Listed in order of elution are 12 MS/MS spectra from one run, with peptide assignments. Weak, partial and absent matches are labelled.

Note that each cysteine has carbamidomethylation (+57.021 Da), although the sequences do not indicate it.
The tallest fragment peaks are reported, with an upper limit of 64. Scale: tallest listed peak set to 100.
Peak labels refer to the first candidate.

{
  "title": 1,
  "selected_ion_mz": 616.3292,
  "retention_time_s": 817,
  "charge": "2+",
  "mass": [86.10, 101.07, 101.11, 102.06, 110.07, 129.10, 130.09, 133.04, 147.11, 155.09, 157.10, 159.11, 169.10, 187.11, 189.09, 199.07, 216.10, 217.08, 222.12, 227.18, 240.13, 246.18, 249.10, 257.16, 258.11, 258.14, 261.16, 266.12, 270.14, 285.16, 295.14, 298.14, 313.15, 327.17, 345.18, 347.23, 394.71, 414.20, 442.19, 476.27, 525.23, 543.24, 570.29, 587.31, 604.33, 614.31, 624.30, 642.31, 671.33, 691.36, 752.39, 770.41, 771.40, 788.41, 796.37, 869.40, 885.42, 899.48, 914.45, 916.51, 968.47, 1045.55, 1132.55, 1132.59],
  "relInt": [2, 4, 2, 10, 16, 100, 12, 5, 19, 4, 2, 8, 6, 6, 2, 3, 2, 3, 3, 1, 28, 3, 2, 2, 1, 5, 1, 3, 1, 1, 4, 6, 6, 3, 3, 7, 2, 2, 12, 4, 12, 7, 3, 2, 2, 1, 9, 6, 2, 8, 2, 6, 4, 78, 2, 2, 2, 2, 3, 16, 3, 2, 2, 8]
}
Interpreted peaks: 147.11 = y1 +K, 246.18 = y2 +V, 347.23 = y3 +T, 476.27 = y4 +E, 604.33 = y5 +Q, 691.36 = y6 +S, 788.41 = y7 +P, 394.71 = y7^2, 916.51 = y8 +K, 1045.55 = y9 +E, 1132.59 = y10 +S, 187.11 = b2 +VS, 885.42 = b8, 129.10 = y1-H2O, 130.09 = y1-NH3, 587.31 = y5-NH3, 770.41 = y7-H2O, 899.48 = y8-NH3, 169.10 = b2-H2O, 298.14 = b3-H2O, 968.47 = b9-H2O, 159.11 = a2, 189.09 = int(SE-CO), 199.07 = int(SE-H2O), 216.10 = int(SQ), 217.08 = int(SE), 240.13 = int(EK-H2O), 258.11 = int(QE), 258.14 = int(EK), 295.14 = int(PSQ-H2O), 313.15 = int(PSQ), 327.17 = int(SEK-H2O), 345.18 = int(SEK), 442.19 = int(PSQE), 543.24 = int(PSQET), 642.31 = int(PSQETV), 101.07 = immonium Q, 101.11 = immonium K, 102.06 = immonium E
Candidate sequences:
  VSEKPSQETVK | 0.99
Share of listed intensity explained: 82%; Source protein: Dihydrolipoyllysine-residue succinyltransferase component of 2-oxoglutarate dehydrogenase complex, mitochondrial (A0A3Q0KJW2); Position in protein: 141-151

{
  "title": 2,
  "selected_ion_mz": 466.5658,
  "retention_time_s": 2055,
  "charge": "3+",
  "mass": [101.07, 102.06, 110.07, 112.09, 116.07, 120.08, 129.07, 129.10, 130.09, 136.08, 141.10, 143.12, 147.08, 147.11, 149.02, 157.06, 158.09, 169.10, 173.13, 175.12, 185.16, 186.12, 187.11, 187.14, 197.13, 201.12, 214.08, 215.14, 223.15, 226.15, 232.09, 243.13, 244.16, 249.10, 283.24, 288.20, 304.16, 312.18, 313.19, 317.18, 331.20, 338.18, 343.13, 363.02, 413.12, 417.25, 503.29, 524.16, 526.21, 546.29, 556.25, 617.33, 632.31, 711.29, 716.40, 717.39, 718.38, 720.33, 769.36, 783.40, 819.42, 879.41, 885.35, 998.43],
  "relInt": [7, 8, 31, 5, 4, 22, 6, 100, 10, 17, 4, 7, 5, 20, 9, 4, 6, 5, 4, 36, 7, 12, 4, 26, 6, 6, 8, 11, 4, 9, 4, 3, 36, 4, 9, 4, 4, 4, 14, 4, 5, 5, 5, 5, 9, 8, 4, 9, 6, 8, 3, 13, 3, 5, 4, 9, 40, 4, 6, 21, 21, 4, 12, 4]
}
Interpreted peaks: 147.11 = y1 +K, 244.16 = y2 +P, 632.31 = y5 +CDI, 769.36 = y6 +H, 130.09 = y1-NH3, 226.15 = y2-H2O, 879.41 = y7-H2O, 129.10 = a2, 214.08 = int(SSG-H2O), 232.09 = int(SSG), 413.12 = int(HCD), 526.21 = int(HCDI), 101.07 = immonium Q, 110.07 = immonium H
Candidate sequences:
  GVSSGIQHCDIPK | 0.90
Share of listed intensity explained: 36%; Source protein: Hepatopoietin-A (A0A3Q0KP79); Position in protein: 213-225
Another precursor seems to contribute: ITTAELER (2+), giving 175.12 = y1, 215.14 = b2, 304.16 = y2, 417.25 = y3, 546.29 = y4, 617.33 = y5, 718.38 = y6, 819.42 = y7

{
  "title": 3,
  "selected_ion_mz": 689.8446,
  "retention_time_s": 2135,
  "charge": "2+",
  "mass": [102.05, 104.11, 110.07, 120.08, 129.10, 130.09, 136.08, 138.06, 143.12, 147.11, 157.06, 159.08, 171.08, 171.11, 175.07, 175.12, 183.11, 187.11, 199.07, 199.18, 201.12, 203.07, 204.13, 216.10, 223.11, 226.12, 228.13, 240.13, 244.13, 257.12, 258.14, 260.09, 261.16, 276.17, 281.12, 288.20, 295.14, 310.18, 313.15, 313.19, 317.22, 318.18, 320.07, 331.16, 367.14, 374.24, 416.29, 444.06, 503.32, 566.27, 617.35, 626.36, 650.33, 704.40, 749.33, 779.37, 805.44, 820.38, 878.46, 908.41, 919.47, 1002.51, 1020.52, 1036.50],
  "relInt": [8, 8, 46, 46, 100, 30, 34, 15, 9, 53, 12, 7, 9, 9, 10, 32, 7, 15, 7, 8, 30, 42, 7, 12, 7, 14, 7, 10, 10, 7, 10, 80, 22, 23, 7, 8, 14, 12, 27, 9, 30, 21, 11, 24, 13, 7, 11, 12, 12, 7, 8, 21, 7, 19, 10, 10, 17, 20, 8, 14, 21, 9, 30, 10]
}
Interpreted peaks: 147.11 = y1 +K, 317.22 = y3 +GL, 416.29 = y4 +V, 503.32 = y5 +S, 617.35 = y6 +N, 704.40 = y7 +S, 805.44 = y8 +T, 1020.52 = y10 +TN, 203.07 = b2 +SD, 260.09 = b3 +G, 129.10 = y1-H2O, 130.09 = y1-NH3, 175.07 = a2, 226.12 = int(SVG-H2O), 240.13 = int(GVT-H2O), 244.13 = int(SVG), 258.14 = int(GVT)
Candidate sequences:
  SDGVTNTSNSVGLK | 0.99
Share of listed intensity explained: 41%

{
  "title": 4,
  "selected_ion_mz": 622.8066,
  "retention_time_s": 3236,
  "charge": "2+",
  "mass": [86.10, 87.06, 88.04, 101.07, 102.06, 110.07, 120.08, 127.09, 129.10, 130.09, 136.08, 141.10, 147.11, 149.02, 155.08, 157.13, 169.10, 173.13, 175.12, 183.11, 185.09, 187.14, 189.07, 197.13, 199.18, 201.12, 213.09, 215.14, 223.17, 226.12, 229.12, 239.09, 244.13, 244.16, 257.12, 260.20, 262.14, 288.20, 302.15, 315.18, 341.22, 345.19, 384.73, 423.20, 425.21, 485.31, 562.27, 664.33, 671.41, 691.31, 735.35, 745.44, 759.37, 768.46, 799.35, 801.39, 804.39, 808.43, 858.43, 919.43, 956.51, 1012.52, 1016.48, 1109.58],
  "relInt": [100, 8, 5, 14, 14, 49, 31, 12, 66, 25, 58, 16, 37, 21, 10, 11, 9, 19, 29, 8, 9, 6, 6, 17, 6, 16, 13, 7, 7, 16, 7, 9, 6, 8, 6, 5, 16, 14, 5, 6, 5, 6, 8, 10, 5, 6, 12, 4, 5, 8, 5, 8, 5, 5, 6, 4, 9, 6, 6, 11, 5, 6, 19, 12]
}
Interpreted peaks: 147.11 = y1 +K, 262.14 = y2 +D, 801.39 = y7, 169.10 = b2 +AP, 226.12 = b3 +G, 799.35 = b8, 129.10 = y1-H2O, 130.09 = y1-NH3, 244.13 = y2-H2O, 808.43 = y8-CH4SO, 1012.52 = y10-CH4SO, 1109.58 = y11-CH4SO, 735.35 = b8-CH4SO, 141.10 = a2, 302.15 = int(PGF), 86.10 = immonium L/I, 88.04 = immonium D, 110.07 = immonium H, 120.08 = immonium F
Candidate sequences:
  APGFAHM(+15.99)AAIDK | 0.99
Share of listed intensity explained: 47%

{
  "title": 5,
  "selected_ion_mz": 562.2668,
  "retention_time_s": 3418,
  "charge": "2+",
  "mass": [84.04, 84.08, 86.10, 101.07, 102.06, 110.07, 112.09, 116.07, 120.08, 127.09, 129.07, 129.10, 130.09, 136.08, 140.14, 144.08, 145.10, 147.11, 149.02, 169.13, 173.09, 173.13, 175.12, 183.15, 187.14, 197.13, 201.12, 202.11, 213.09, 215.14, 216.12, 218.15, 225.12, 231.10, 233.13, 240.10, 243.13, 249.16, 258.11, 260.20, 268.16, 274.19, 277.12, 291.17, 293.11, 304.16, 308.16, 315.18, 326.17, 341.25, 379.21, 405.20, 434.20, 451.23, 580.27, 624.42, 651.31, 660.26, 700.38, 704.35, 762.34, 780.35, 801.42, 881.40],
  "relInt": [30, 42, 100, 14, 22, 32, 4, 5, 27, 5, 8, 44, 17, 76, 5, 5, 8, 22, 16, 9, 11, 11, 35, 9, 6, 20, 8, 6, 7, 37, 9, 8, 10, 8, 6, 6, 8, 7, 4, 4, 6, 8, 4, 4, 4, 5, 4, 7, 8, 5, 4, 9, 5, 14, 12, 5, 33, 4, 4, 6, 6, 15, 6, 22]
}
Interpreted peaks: 175.12 = y1 +R, 304.16 = y2 +E, 451.23 = y3 +F, 580.27 = y4 +E, 651.31 = y5 +A, 780.35 = y6 +E, 881.40 = y7 +T, 243.13 = b2 +EL, 434.20 = y3-NH3, 762.34 = y6-H2O, 225.12 = b2-H2O, 326.17 = b3-H2O, 102.06 = a1, 215.14 = a2, 84.04 = immonium E-H2O, 86.10 = immonium L/I, 112.09 = immonium R-NH3, 120.08 = immonium F
Candidate sequences:
  ELTEAEFER | 0.99
Share of listed intensity explained: 43%; Source protein: arginine--tRNA ligase (A0A3Q0KM63); Position in protein: 288-296

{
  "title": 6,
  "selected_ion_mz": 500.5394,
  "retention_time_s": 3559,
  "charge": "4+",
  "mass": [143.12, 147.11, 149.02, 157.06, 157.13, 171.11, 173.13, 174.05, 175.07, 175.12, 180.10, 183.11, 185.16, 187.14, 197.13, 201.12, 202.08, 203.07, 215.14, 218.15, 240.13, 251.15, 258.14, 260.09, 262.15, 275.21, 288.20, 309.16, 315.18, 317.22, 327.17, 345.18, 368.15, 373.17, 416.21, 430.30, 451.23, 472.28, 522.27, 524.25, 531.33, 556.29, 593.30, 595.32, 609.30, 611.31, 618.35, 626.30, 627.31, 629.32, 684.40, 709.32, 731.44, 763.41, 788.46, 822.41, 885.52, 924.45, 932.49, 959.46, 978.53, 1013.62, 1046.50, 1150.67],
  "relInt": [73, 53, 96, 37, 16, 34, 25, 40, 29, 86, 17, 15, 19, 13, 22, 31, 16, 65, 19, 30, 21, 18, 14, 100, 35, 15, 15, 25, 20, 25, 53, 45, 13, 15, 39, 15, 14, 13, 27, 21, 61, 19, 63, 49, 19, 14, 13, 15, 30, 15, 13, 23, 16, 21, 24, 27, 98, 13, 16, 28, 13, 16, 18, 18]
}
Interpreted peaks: 175.12 = y1 +R, 262.15 = y2 +S, 531.33 = y5 +GIV, 731.44 = y7 +TV, 788.46 = y8 +G, 885.52 = y9 +P, 1013.62 = y10 +K, 1150.67 = y11 +H, 171.11 = b2 +IG, 763.41 = b15^2, 143.12 = a2, 240.13 = int(GTV-H2O), 258.14 = int(GTV), 684.40 = int(PAHIHK)
Candidate sequences:
  IGIM(+15.99)PAHIHKPGTVGIVSR | 0.99
Share of listed intensity explained: 28%; Source protein: Succinate--CoA ligase [ADP/GDP-forming] subunit alpha, mitochondrial (G4VI16); Position in protein: 184-202

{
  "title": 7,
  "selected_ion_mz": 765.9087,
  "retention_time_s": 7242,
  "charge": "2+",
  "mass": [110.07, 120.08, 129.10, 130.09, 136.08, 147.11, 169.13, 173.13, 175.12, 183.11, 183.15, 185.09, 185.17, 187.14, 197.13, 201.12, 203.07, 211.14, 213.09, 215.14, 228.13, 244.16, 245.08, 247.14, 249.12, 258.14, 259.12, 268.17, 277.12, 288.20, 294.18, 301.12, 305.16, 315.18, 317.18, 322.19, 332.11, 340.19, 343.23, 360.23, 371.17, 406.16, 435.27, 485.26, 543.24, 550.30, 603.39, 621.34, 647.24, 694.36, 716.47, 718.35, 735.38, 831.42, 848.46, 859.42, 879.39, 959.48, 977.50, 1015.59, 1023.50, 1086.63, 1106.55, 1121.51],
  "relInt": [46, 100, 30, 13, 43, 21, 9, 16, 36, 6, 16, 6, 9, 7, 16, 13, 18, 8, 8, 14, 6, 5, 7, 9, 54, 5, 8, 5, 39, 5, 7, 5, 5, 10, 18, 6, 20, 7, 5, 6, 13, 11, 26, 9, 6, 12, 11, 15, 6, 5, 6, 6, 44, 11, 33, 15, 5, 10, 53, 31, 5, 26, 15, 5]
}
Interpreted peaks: 175.12 = y1 +R, 288.20 = y2 +L, 603.39 = y5 +TTL, 716.47 = y6 +I, 1015.59 = y9 +GNQ, 1086.63 = y10 +A, 203.07 = b2 +SD, 332.11 = b3 +E
Candidate sequences:
  SDELAGNQITTLLR | 0.90
Share of listed intensity explained: 15%; Source protein: Vacuolar-sorting protein SNF8 (G4LYR8); Position in protein: 24-37

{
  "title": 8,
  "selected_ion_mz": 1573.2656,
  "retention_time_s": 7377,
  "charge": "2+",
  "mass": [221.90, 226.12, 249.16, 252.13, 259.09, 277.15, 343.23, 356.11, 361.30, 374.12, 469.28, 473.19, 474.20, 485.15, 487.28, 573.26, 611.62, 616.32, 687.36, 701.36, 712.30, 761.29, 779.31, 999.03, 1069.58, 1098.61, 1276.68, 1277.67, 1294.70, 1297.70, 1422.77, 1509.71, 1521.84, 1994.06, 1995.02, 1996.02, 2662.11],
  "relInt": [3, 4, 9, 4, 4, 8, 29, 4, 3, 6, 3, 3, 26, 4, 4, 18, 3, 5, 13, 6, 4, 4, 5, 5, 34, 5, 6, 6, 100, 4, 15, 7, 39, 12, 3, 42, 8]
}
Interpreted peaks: 343.23 = y3 +PVK, 487.28 = y5 +GS, 616.32 = y6 +E, 687.36 = y7 +A, 1069.58 = y11, 1294.70 = y13 +PQ, 1422.77 = y14 +K, 1521.84 = y15 +V, 1995.02 = y19, 277.15 = b2 +YI, 779.31 = b6, 469.28 = y5-H2O, 1276.68 = y13-H2O, 1277.67 = y13-NH3, 761.29 = b6-H2O, 249.16 = a2, 226.12 = int(PQ), 259.09 = int(EE), 374.12 = int(EDE), 473.19 = int(DEEV), 474.20 = int(PNFD), 573.26 = int(PNFDV), 701.36 = int(PNFDVK)
Candidate sequences:
  YIEDEEVDSAPNFDVKPQPATIAEGSPVK | 0.90
Share of listed intensity explained: 77%; Source protein: Putative titin (G4V6G9); Position in protein: 561-589

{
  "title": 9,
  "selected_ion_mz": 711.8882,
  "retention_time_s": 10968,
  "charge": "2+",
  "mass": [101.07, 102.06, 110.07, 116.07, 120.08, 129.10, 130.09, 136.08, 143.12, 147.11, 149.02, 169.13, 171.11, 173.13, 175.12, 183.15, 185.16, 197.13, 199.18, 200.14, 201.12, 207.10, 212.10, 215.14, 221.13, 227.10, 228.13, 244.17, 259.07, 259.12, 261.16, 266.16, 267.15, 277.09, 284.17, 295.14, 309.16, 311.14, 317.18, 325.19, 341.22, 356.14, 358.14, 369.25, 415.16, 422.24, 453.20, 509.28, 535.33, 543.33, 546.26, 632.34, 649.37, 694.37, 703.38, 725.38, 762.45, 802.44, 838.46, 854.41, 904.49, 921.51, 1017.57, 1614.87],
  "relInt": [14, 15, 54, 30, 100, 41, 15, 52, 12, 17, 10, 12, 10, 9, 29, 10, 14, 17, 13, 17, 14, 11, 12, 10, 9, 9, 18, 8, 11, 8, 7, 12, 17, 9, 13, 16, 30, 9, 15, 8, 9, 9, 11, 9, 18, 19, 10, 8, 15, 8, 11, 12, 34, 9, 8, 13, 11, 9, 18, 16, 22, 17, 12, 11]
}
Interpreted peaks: 116.07 = y1 +P, 277.09 = b2 +EM(+15.99), 546.26 = b5 +VGL, 854.41 = b8 +PPN, 325.19 = y3-H2O, 259.07 = b2-H2O, 358.14 = b3-H2O, 415.16 = b4-H2O, 102.06 = a1, 703.38 = precursor-NH3^2
Candidate sequences:
  EM(+15.99)VGLPPNLLNLP | 0.90
Share of listed intensity explained: 13%; Source protein: Short chain dehydrogenase,putative (A0A3Q0KIE2); Position in protein: 310-322

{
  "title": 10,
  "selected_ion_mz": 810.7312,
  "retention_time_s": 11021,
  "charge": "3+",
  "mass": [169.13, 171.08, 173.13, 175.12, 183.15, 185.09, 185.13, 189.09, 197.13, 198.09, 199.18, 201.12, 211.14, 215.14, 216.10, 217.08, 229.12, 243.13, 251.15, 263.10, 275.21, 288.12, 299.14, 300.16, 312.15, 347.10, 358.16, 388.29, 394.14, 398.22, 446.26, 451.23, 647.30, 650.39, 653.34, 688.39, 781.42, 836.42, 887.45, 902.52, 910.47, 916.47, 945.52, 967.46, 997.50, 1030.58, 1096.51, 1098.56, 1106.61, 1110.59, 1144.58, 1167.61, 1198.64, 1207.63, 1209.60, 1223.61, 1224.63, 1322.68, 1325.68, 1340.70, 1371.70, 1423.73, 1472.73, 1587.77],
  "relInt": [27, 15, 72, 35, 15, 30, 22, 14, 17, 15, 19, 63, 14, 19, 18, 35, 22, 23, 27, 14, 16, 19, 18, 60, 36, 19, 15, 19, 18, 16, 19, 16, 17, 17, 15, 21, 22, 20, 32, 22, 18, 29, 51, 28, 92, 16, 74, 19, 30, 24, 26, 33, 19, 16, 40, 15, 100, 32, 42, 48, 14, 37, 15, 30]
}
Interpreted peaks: 916.47 = y8, 1144.58 = y10 +DL, 1340.70 = y12 +PV, 836.42 = y15^2 +MSI, 347.10 = b3 +ACD, 1322.68 = y12-H2O
Candidate sequences:
  ACDILEGMSIPVDLGNNEELIK | 0.60
  none of these | 0.40
Another precursor seems to contribute: GGTTSEALEDFTGGISEMFDLKK (3+), giving 216.10 = b3, 275.21 = y2, 388.29 = y3, 650.39 = y5, 781.42 = y6, 910.47 = y7, 997.50 = y8, 1110.59 = y9, 1167.61 = y10, 1325.68 = y12, 1472.73 = y13, 1587.77 = y14

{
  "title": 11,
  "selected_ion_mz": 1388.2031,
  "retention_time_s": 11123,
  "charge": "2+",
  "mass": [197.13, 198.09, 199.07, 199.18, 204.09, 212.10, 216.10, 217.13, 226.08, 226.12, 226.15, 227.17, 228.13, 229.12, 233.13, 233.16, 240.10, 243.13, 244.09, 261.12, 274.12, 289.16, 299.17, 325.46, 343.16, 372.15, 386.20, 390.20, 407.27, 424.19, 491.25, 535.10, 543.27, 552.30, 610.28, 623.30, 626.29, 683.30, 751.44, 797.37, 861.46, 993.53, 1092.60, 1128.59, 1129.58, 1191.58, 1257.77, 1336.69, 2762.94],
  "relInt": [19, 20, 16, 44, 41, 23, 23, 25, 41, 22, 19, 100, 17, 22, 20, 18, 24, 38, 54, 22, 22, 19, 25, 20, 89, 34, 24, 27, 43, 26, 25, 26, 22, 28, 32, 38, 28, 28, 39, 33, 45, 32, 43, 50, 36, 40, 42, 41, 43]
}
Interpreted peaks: 407.27 = y3 +FLK, 993.53 = y8, 1092.60 = y9 +V, 227.17 = b2 +IL, 861.46 = y7-NH3, 552.30 = b5-NH3, 199.18 = a2, 343.16 = int(VEN), 372.15 = int(NEQ), 390.20 = int(LEF), 491.25 = int(TLEF)
Candidate sequences:
  ILVENEQSAQQSLQDVDQTLEFLK | 0.60
  none of these | 0.40

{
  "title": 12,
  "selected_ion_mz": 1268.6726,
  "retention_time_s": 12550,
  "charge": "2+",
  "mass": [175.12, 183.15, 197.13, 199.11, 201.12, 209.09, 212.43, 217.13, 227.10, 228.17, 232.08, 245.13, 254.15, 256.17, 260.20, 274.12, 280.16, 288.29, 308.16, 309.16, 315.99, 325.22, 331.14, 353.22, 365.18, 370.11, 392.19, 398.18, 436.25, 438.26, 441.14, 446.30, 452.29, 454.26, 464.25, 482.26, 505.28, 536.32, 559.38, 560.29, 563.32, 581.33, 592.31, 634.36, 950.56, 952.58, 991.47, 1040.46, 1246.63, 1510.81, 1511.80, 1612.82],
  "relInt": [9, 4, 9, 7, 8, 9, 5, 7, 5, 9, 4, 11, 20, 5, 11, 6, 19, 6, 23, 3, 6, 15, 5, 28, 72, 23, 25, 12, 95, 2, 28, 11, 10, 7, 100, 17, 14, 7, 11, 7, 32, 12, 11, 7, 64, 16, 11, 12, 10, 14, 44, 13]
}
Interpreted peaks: 260.20 = y2 +LK, 446.30 = y4 +SV, 559.38 = y5 +L, 950.56 = y8 +PFF, 1510.81 = y12, 227.10 = b2 +EP, 482.26 = b5 +VGV, 581.33 = b6 +V, 209.09 = b2-H2O, 308.16 = b3-H2O, 365.18 = b4-H2O, 464.25 = b5-H2O, 563.32 = b6-H2O, 634.36 = b7-H2O, 199.11 = a2, 197.13 = int(PV), 201.12 = int(LS), 217.13 = int(PF-CO), 232.08 = int(AC), 245.13 = int(PF), 254.15 = int(PVG), 256.17 = int(VGV), 274.12 = int(CI), 331.14 = int(VAC), 353.22 = int(PVGV), 392.19 = int(PFF), 398.18 = int(PWN), 452.29 = int(PVGVV), 505.28 = int(PFFL), 592.31 = int(PFFLS)
Candidate sequences:
  EPVGVVACITPWNYPFFLSVLK | 0.90
Share of listed intensity explained: 62%

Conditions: The sample is from Schistosoma mansoni. Experimental condition: material: male head; time: adult, 45 days after mouse infection; sex: male. The peptides come from proteins digested with trypsin.